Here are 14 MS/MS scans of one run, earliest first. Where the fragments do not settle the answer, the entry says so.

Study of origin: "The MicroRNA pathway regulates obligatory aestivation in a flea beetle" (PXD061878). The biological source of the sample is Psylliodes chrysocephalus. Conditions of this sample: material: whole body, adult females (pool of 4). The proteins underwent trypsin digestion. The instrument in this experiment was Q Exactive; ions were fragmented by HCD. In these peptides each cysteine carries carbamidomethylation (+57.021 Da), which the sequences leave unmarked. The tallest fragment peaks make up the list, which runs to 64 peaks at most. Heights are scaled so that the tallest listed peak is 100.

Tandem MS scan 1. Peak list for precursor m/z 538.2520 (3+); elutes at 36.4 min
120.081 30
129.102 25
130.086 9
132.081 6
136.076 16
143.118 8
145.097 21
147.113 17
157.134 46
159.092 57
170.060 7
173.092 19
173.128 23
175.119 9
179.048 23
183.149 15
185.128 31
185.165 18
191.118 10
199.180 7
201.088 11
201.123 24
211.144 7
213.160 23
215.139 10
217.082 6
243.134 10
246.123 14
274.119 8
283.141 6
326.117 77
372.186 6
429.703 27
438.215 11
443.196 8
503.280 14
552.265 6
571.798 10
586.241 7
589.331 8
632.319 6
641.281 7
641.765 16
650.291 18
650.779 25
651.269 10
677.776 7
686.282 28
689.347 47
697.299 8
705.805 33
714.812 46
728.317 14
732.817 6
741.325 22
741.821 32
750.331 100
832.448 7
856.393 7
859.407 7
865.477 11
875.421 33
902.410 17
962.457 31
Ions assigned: 750.331: y13^2+ | 157.134: a2 | 714.812: y12^2+ | 705.805: y12-H2O^2+ | 741.821: y13-NH3^2+ | 185.128: b2 | 129.102: y1-H2O | 741.325: y13-H2O^2+ | 650.291: y11^2+ | 147.113: y1 | 130.086: y1-NH3 | 589.331: y5 | 641.281: y11-H2O^2+ | 372.186: y3-NH3
Proposed sequence: LAEAEETIESLNQK + a calcium ion in place of two protons (+37.947 Da) (site open)
Reliability: 0.40

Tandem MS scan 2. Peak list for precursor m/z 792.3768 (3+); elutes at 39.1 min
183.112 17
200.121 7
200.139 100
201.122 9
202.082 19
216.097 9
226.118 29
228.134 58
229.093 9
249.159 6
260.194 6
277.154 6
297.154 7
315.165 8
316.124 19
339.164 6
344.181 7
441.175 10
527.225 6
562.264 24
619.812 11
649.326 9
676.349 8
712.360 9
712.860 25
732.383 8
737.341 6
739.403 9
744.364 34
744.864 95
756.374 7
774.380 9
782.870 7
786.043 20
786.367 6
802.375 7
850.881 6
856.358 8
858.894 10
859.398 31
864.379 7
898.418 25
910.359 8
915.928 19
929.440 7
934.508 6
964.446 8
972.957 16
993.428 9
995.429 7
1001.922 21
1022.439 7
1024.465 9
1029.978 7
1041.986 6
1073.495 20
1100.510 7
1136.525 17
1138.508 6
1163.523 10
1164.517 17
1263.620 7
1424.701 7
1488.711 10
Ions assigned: 200.139: a2 | 744.864: y13^2+ | 228.134: b2 | 859.398: y15^2+ | 712.860: y13-CH4SO^2+ | 1073.495: y19^2+ | 786.043: prec-NH3^3+ | 316.124: SNN internal | 202.082: SN internal | 915.928: y16^2+ | 1164.517: y10 isotope | 183.112: LS-H2O internal | 972.957: y17^2+ | 1163.523: y10 | 1488.711: y13 | 993.428: y8 | 229.093: NN internal | 201.122: LS internal | 315.165: b3 | 856.358: y7 | 964.446: b9-H2O | 1424.701: y13-CH4SO | 297.154: b3-H2O | 1029.978: y18^2+ | 929.440: y8-CH4SO | 802.375: y14^2+ | 260.194: y2 | 850.881: y15-NH3^2+
Proposed sequence: NLSNNINDPQ[+0.9840]VGIHM[+15.9949]SCMAIK as its M+2 isotope
Reliability: 0.50
Other possibilities: NLSNNIN[+0.9840]DPQVGIHM[+15.9949]SCMAIK as its M+2 isotope (prob. 0.30); NLSNN[+0.9840]INDPQVGIHM[+15.9949]SCMAIK as its M+2 isotope (prob. 0.05)

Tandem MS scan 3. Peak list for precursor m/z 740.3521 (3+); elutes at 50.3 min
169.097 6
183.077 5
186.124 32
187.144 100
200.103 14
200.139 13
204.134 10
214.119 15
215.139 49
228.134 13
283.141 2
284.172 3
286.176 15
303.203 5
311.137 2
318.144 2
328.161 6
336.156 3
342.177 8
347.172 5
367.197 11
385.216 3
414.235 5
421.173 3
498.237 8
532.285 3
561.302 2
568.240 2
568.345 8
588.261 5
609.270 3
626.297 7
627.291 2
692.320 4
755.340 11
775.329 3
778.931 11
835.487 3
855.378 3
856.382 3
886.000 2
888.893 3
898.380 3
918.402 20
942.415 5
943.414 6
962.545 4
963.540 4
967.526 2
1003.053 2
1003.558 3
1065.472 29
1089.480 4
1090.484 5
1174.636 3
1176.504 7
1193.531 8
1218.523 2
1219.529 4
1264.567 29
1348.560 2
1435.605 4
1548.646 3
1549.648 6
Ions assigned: 186.124: a2 | 214.119: b2 | 1549.648: y12 isotope | 328.161: b3 | 943.414: y7 isotope | 942.415: y7 | 1090.484: y8 isotope | 1219.529: y9 isotope | 1089.480: y8 | 692.320: y5 | 385.216: y3 | 284.172: y2 | 532.285: y4 | 856.382: y6 isotope | 855.378: y6 | 1548.646: y12 | 311.137: b3-NH3 | 1218.523: y9
Proposed sequence: NVNININSEEFSYCFTHK as its M+3 isotope
Reliability: 0.65
Other possibilities: NVNININ[+0.9840]SEEFSYCFTHK as its M+2 isotope (prob. 0.15); NVNIN[+0.9840]INSEEFSYCFTHK as its M+2 isotope (prob. 0.10)

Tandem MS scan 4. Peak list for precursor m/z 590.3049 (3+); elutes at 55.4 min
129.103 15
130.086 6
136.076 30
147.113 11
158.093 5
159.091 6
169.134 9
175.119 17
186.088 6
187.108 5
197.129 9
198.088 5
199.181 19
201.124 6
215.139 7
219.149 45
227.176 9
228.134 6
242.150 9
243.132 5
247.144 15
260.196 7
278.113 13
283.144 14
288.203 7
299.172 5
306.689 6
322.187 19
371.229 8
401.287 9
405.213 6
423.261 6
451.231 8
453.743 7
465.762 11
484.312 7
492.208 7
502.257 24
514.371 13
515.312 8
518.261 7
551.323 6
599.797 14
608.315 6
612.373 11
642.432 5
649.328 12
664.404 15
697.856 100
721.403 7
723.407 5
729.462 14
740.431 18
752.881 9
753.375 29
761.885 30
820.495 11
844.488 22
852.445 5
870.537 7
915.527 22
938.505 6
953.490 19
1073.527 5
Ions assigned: 136.076: imm Y | 129.103: y1-H2O | 664.404: y5 | 278.113: b2 | 147.113: y1 | 820.495: y7 | 492.208: b4 | 260.196: y2 | 130.086: y1-NH3 | 423.261: y3 | 551.323: y4
Proposed sequence: YNVDVDNQGVIQYLK as its M+1 isotope
Reliability: 0.90
Cleavages seen: 8 of 14

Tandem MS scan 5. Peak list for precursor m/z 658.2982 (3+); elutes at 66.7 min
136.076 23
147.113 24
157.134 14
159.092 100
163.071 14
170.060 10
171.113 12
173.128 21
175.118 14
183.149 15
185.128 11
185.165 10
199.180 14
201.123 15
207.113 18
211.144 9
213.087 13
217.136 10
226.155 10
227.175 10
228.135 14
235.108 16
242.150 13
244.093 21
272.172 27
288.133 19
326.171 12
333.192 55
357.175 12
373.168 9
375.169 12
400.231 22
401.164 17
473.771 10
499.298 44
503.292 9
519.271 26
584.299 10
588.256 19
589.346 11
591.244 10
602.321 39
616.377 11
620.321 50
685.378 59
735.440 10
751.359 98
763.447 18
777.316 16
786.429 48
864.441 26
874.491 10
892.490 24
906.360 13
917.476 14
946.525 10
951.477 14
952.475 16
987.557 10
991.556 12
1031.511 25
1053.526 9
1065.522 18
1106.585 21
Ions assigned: 159.092: imm W | 751.359: y5 | 333.192: y2 | 620.321: y4 | 864.441: y6 | 519.271: y3 | 147.113: y1 | 1065.522: y8 | 952.475: y7 isotope | 777.316: b6 | 951.477: y7 | 906.360: b7 | 591.244: b5
Proposed sequence: MSKDEWENSIMTWWK as its M+2 isotope
Reliability: 0.99
Cleavages seen: 10 of 14

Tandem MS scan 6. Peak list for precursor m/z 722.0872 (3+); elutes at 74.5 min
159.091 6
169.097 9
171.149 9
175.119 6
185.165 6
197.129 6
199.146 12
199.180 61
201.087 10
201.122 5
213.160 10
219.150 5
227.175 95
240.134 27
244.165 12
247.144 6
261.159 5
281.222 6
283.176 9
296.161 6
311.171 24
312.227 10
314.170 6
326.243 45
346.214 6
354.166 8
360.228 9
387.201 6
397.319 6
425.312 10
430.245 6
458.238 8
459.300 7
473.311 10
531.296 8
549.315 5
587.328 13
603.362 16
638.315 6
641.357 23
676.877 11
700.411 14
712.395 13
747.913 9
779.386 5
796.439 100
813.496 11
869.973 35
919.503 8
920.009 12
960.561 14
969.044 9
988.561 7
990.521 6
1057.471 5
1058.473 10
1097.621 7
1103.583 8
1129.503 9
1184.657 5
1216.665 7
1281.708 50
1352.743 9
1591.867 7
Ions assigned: 796.439: y16^2+ | 227.175: b2 | 199.180: a2 | 1281.708: y12 | 326.243: b3 | 869.973: y17^2+ | 240.134: PAA internal | 311.171: PAAA internal | 641.357: y12^2+ | 960.561: y9 | 700.411: y7 | 712.395: y14^2+ | 587.328: y6 | 920.009: y18^2+ isotope | 676.877: y13^2+ | 813.496: y8 | 312.227: LVV internal | 425.312: b4 | 213.160: LV internal | 1352.743: y13 | 969.044: y19^2+ | 747.913: y15^2+ | 169.097: PA internal | 919.503: y18^2+ | 1591.867: y16 | 459.300: LVVF internal | 1097.621: y10 | 185.165: LV-CO internal | 397.319: a4 | 346.214: VVF internal | 175.119: y1 | 247.144: VF internal | 387.201: FPAA internal | 549.315: y10^2+ | 261.159: FI internal | 1184.657: y11 | 219.150: VF-CO internal
Proposed sequence: ILVVFPAAAPSHFILGNALGR as its M+1 isotope
Reliability: 0.99
Cleavages seen: 15 of 20

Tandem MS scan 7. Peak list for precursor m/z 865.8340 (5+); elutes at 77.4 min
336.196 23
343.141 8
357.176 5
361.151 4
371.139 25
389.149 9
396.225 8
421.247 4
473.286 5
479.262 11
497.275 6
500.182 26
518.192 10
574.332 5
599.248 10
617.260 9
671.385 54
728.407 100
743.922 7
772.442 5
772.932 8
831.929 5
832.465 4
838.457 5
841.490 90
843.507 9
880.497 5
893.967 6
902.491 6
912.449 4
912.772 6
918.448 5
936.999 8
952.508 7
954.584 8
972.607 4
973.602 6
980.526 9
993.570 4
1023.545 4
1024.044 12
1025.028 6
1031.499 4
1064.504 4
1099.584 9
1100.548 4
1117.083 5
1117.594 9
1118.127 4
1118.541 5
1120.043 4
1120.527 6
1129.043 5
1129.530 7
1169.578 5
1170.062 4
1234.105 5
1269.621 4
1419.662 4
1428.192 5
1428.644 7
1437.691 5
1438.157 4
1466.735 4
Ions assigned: 728.407: y7 | 841.490: y8 | 671.385: y6 | 500.182: b4-H2O | 371.139: b3-H2O | 336.196: y6^2+ | 599.248: b5-H2O | 518.192: b4 | 617.260: b5 | 389.149: b3 | 396.225: PLAN internal | 1428.644: b25-NH3^2+ | 497.275: PLANT internal | 574.332: y5 | 357.176: QEV internal | 473.286: y4 | 361.151: a3 | 421.247: y8^2+
Proposed sequence: EMQEVESNLQEVVFDHLHSTAYQGTPLANTILGPTANIR as its M+2 isotope
Reliability: 0.50

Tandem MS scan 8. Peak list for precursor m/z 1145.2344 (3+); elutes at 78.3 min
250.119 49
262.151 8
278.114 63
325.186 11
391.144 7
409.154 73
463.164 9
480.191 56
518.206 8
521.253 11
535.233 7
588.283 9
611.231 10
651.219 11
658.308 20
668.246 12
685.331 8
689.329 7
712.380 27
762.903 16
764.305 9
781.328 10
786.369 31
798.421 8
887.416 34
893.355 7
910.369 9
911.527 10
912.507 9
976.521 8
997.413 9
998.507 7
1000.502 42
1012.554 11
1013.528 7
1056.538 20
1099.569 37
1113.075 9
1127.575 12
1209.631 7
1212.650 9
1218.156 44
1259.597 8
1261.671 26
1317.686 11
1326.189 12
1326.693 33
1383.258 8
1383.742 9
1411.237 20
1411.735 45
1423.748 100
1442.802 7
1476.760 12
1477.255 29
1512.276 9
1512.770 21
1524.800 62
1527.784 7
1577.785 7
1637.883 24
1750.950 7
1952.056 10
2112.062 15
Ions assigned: 1423.748: y13 | 409.154: b3 | 278.114: b2 | 1524.800: y14 | 480.191: b4 | 250.119: a2 | 1411.735: y27^2+ isotope | 1218.156: y23^2+ | 1000.502: y9 | 1099.569: y10 | 887.416: y8 | 1326.693: y12 | 786.369: y7 | 1477.255: y28^2+ isotope | 712.380: y13^2+ | 1261.671: y24^2+ | 1637.883: y15 | 1512.770: y29^2+ isotope | 1411.237: y27^2+ | 1056.538: y20^2+ | 658.308: y5 | 762.903: y14^2+ | 2112.062: y20 | 1476.760: y28^2+ | 668.246: b6 | 1326.189: y25^2+ | 325.186: PNI internal | 1317.686: y25-NH3^2+ | 651.219: b6-NH3 | 521.253: y4 | 611.231: b5 | 781.328: b7 | 1952.056: y19 | 463.164: b4-NH3 | 1212.650: y11 | 910.369: b8 | 1512.276: y29^2+ | 764.305: b7-NH3 | 1113.075: y21^2+ | 997.413: b9 | 976.521: y19^2+ | 262.151: y2 | 1209.631: y23-NH3^2+ | 391.144: b3-H2O | 1577.785: y30^2+ | 1750.950: y16 | 893.355: b8-NH3
Proposed sequence: NYMAMGLESPLICGGSLITPNIVLTGAHCVSR as its M+2 isotope
Reliability: 0.99
Cleavages seen: 24 of 31

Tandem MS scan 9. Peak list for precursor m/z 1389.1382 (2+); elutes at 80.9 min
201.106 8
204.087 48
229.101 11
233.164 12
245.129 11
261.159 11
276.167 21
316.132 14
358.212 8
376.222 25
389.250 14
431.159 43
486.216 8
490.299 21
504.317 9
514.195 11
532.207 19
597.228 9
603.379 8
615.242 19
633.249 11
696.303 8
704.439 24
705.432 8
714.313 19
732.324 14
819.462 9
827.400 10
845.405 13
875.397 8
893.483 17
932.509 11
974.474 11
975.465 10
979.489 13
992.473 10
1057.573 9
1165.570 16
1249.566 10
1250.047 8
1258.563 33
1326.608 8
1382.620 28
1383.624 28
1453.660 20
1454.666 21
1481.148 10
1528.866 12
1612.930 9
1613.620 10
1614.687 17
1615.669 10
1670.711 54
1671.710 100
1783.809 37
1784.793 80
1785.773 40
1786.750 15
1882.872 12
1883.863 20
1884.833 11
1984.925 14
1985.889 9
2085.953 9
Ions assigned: 1671.710: y14 isotope | 1670.711: y14 | 431.159: PMSD internal | 1783.809: y15 | 1383.624: y11 isotope | 1382.620: y11 | 704.439: y6 | 1454.666: y12 isotope | 276.167: y2 | 490.299: y4 | 1453.660: y12 | 1883.863: y16 isotope | 532.207: PMSDT internal | 1165.570: y9 | 316.132: PMS internal | 389.250: y3 | 979.489: y8 | 233.164: a2 | 1882.872: y16 | 974.474: b9-H2O | 261.159: b2 | 992.473: b9 | 1249.566: y22-NH3^2+ | 819.462: y7 | 358.212: b3 | 875.397: b8-H2O | 603.379: y5
Proposed sequence: LFPMSDTTVLGCAGCWCDTLTLTR as its M+2 isotope
Reliability: 0.99
Cleavages seen: 15 of 23

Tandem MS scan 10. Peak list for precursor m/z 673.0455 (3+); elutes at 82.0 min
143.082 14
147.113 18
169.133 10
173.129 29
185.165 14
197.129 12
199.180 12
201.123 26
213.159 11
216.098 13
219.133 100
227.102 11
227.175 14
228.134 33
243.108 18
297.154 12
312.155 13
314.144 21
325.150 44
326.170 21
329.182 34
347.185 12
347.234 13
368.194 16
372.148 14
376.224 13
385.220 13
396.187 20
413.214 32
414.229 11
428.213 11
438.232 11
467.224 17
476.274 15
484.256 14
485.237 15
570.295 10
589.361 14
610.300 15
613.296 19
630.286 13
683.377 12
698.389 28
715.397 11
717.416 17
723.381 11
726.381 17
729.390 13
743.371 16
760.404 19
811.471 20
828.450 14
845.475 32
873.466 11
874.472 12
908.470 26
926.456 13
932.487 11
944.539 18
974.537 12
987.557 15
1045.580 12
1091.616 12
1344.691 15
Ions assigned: 219.133: y2 | 329.182: y3-H2O | 413.214: b5 | 201.123: y2-H2O | 314.144: b4 | 326.170: PEV internal | 396.187: b5-NH3 | 760.404: b8 | 243.108: AGN internal | 467.224: b6-NH3 | 743.371: b8-NH3 | 1344.691: b13 | 484.256: b6 | 143.082: b2 | 385.220: a5 | 630.286: b7-NH3 | 729.390: b14^2+ | 683.377: PEVMLL internal | 570.295: PEVML internal
Proposed sequence: AAGNVAYLKPEVMLLVQSL as its M+1 isotope
Reliability: 0.90
Cleavages seen: 8 of 18

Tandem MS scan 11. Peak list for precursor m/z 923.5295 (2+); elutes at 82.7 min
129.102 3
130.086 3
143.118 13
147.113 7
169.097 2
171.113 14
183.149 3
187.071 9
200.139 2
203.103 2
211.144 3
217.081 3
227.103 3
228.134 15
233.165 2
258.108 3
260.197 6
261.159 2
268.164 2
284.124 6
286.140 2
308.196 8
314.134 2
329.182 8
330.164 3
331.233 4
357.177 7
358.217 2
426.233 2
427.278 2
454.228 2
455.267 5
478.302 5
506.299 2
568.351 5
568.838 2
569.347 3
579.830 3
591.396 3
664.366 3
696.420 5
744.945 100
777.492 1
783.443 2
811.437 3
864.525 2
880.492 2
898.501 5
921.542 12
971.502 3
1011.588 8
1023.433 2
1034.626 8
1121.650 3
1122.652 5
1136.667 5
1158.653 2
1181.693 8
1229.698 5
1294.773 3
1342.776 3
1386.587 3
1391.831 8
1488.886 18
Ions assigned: 744.945: y14^2+ | 1488.886: y14 | 228.134: b3 | 171.113: b2 | 143.118: a2 | 921.542: y9 | 187.071: GE internal | 1391.831: y13 | 1034.626: y10 | 1181.693: y11 | 308.196: PPL internal | 329.182: a4 | 147.113: y1 | 357.177: b4 | 284.124: GEP internal | 260.197: y2 | 455.267: PPLF internal | 696.420: y13^2+ | 478.302: y4 | 568.351: PPLFL internal | 331.233: y3 | 129.102: y1-H2O | 183.149: PL-CO internal | 227.103: EP internal | 811.437: b8 | 211.144: PL internal | 130.086: y1-NH3 | 664.366: b7 | 1294.773: y12 | 286.140: VGE internal | 454.228: b5 | 261.159: LF internal | 200.139: a3 | 426.233: a5 | 864.525: y8 | 783.443: a8 | 233.165: LF-CO internal | 777.492: y7
Proposed sequence: AVGEPPLFLGSSVLFAIK as its M+1 isotope
Reliability: 0.99
Cleavages seen: 14 of 17

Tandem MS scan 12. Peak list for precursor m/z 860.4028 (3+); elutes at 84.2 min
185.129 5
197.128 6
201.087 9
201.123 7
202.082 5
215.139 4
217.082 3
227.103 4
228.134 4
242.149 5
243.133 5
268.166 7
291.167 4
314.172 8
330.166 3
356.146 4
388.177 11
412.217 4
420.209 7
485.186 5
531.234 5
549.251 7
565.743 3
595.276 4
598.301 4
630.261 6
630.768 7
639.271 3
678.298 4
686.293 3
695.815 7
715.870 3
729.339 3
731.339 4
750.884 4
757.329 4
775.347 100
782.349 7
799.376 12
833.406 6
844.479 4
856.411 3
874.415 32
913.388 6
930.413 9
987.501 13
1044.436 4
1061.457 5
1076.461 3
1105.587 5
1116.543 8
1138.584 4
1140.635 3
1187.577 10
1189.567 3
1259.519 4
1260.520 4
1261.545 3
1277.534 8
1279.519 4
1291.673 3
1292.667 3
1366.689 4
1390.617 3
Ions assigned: 775.347: y7 | 874.415: y8 | 987.501: y9 | 799.376: b7 | 388.177: y7^2+ | 1187.577: y11 | 201.087: AE internal | 930.413: b8 | 1277.534: b11 | 1116.543: y10 | 314.172: ELA internal | 549.251: y5 | 420.209: y4 | 782.349: b7-NH3 | 913.388: b8-NH3 | 197.128: VP internal | 485.186: PEEE internal | 243.133: EL internal | 1061.457: b9 | 185.129: LA internal | 202.082: b2 | 757.329: y7-H2O | 598.301: PLCNI internal | 227.103: PE internal | 291.167: y3 | 1260.520: b11-H2O isotope | 678.298: y6 | 356.146: PEE internal | 1044.436: b9-NH3 | 228.134: NI internal | 412.217: b4 | 1259.519: b11-H2O | 215.139: EL-CO internal | 729.339: PLCNIM internal | 1390.617: b12 | 856.411: y8-H2O | 330.166: SEL internal | 217.082: SE internal | 686.293: b6
Proposed sequence: NSPLCNIMMSELAELVPEEEGSK as its M+2 isotope
Reliability: 0.99
Cleavages seen: 16 of 22

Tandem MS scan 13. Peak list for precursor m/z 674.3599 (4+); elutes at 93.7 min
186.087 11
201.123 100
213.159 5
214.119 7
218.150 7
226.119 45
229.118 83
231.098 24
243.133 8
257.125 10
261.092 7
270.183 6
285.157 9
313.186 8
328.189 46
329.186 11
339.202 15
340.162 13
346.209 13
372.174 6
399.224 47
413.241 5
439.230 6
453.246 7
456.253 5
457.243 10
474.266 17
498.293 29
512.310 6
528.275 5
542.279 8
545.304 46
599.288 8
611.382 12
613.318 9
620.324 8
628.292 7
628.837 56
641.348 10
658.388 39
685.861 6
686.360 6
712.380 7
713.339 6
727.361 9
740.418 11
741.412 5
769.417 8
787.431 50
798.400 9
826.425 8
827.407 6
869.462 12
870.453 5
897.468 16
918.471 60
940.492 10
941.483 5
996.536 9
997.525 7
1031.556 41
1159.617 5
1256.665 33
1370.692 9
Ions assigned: 201.123: a2 | 229.118: b2 | 918.471: y8 | 628.837: y11^2+ | 787.431: y7 | 399.224: b4 | 545.304: y5 | 328.189: b3 | 226.119: PQ internal | 1031.556: y9 | 658.388: y6 | 1256.665: y11 | 498.293: b5 | 474.266: y4 | 339.202: PQL internal | 340.162: NPQ internal | 346.209: y3 | 869.462: b8 | 611.382: b6 | 329.186: y3-NH3 | 186.087: GQ internal | 740.418: b7 | 257.125: QQ internal | 457.243: y4-NH3 | 940.492: b9 | 285.157: GQV internal | 313.186: VVN internal | 769.417: y7-H2O | 620.324: y11-NH3^2+ | 599.288: PQLME internal | 243.133: LE internal | 453.246: NPQL internal | 214.119: VN internal | 261.092: ME internal | 997.525: b10 | 218.150: y2 | 372.174: LEE internal | 270.183: VAV internal | 686.360: y12^2+ isotope | 685.861: y12^2+ | 439.230: VNPQ internal | 413.241: AVLE internal | 528.275: y5-NH3 | 213.159: LV internal | 1159.617: y10
Proposed sequence: DLVAVLEEAGQVVNPQLMELAQQAK as its M+1 isotope
Reliability: 0.95
Cleavages seen: 20 of 24

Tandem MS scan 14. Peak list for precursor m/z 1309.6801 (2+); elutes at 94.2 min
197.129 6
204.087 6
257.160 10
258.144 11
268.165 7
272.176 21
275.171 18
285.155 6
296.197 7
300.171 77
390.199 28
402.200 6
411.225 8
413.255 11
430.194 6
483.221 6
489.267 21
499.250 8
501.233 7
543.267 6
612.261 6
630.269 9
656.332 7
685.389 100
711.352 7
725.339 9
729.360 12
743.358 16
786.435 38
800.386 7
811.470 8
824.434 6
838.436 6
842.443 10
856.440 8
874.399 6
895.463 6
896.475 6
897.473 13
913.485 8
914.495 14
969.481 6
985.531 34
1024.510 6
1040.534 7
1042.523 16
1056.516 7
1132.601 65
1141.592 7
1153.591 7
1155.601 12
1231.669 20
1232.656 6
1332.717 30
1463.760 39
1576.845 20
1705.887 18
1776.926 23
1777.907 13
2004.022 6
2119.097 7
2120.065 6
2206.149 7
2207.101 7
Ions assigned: 685.389: y6 | 300.171: b2 | 1132.601: y10 | 1463.760: y13 | 786.435: y7 | 985.531: y9 | 1332.717: y12 | 390.199: y3 | 1776.926: y16 | 272.176: a2 | 489.267: y4 | 1231.669: y11 | 1576.845: y14 | 1705.887: y15 | 275.171: y2 | 1042.523: b10 | 914.495: y8 | 897.473: y8-NH3 | 729.360: b7 | 1155.601: b11 | 258.144: y2-NH3 | 413.255: b3 | 257.160: y2-H2O | 842.443: b8 | 411.225: PVVD internal | 913.485: b9 | 711.352: b7-H2O | 296.197: PVV internal | 895.463: b9-H2O | 824.434: b8-H2O | 1024.510: b10-H2O | 197.129: PV internal
Proposed sequence: IWISN[+0.9840]GGLAEIMTVFAQTPVVDQK
Reliability: 0.95
Mass error: -0.2 ppm | Cleavages seen: 17 of 23